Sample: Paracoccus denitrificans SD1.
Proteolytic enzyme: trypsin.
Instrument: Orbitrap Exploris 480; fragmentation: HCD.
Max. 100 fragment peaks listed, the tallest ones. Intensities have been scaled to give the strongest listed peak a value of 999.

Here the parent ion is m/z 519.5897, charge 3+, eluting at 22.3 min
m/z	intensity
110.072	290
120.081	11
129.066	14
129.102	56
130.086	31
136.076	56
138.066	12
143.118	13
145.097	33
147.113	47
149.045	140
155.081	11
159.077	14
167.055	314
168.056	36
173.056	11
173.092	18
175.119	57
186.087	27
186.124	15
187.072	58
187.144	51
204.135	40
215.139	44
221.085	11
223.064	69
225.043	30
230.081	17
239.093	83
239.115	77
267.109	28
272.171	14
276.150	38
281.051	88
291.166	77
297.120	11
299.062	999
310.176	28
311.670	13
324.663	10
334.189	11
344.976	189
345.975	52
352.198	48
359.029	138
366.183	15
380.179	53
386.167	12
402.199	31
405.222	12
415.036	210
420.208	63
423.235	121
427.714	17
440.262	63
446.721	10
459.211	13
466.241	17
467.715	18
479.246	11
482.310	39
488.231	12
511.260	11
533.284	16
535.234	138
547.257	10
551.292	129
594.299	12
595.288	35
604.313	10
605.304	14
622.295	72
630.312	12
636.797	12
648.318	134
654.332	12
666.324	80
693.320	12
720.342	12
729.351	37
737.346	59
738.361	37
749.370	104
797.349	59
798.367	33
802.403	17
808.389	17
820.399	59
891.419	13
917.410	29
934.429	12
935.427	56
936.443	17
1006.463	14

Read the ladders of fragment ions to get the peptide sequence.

The precursor sits at m/z 519.5897 with charge 3+, so the neutral mass is 1555.747 Da.

y series, C-terminal end first, starting from the mass of water plus a proton (19.018):
y1 147.113: +128.095 = K
y2 204.135: +57.022 = G
y3 291.166: +87.031 = S
y4 420.208: +129.042 = E
y5 535.234: +115.026 = D
y6 648.318: +113.084 = L/I
y7 749.370: +101.052 = T
y8 820.399: +71.029 = A
y9 935.427: +115.028 = a gap consistent with D
y10 1006.463: +71.036 = A
Spacing between the final y ion and MH+: 550.29 = a stretch of undetermined residues

The b ladder begins at 1.007 (a proton) and is read from the N-terminus:
b2 239.115: +238.108 = a gap (could be H + T, in either order)
b3 352.198: +113.083 = L/I
b4 423.235: +71.037 = A
b5 551.292: +128.057 = Q
b7 737.346: +186.054 = a gap (could be A + D, or E + G, in either order)
b8 808.389: +71.043 = A

Together the steps give {238.108}LAQA{115.028}ATLDESGK, with each open stretch written as its mass. Read L as L or I.

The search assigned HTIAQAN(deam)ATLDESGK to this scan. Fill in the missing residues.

238.108: HT, 238.107 by calculation
115.028: N(deam), 115.027 by calculation
Total: 1555.748 Da calculated, 1555.747 Da from the precursor.

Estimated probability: 0.99
Peak assignments:
  110.072 immonium H
  535.234 y5+
  648.318 y6+
  551.292 b5+
  423.235 b4+
  749.370 y7+
  291.166 y3+
  239.115 b2+
  420.208 y4+
  820.399 y8+
  737.346 b7+
  935.427 y9+
  129.102 y1-H2O+
  352.198 b3+
  147.113 y1+
  204.135 y2+
  276.150 b5++
  130.086 y1-NH3+
  402.199 y4-H2O+
  917.410 y9-H2O+
  808.389 b8+
  802.403 y8-H2O+
  533.284 b5-H2O+
  366.183 y7-H2O++
  186.124 y2-H2O+
  605.304 b6-NH3+
  1006.463 y10+
  459.211 y9-H2O++
  311.670 b6++
  891.419 b9-H2O+
  386.167 int AQAN(deam)
  405.222 b4-H2O+
  720.342 b7-NH3+
  630.312 y6-H2O+
  334.189 b3-H2O+
  604.313 b6-H2O+
  324.663 y6++